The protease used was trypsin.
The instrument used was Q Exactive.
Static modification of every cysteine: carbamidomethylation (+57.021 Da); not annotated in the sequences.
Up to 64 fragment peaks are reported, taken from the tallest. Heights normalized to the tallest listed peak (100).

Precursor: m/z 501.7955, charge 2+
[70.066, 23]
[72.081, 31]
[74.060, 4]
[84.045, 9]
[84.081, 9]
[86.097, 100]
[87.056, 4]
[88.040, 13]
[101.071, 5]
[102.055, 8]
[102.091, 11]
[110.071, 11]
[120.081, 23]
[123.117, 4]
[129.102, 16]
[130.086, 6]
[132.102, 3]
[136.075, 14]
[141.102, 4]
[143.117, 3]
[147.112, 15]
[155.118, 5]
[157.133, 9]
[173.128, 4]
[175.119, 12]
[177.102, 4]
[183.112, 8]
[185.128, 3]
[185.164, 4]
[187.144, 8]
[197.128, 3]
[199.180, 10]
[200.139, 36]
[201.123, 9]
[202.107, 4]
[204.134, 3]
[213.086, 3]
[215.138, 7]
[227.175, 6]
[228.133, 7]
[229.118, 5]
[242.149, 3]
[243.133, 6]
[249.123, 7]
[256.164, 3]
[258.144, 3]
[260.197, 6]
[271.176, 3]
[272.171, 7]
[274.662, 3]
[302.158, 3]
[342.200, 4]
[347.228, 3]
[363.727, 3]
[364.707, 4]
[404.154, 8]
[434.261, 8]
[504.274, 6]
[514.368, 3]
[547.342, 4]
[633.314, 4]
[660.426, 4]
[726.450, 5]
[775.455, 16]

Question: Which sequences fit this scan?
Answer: NIDLLSSLK (0.99)

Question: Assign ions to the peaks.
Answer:
* 147.112 = y1
* 260.197 = y2
* 347.228 = y3
* 434.261 = y4
* 547.342 = y5
* 660.426 = y6
* 775.455 = y7
* 228.133 = b2
* 129.102 = y1-18
* 130.086 = y1-17
* 87.056 = a1
* 200.139 = a2
* 342.200 = int. IDL
* 84.081 = imm(K-17)
* 86.097 = imm(L/I)
* 88.040 = imm(D)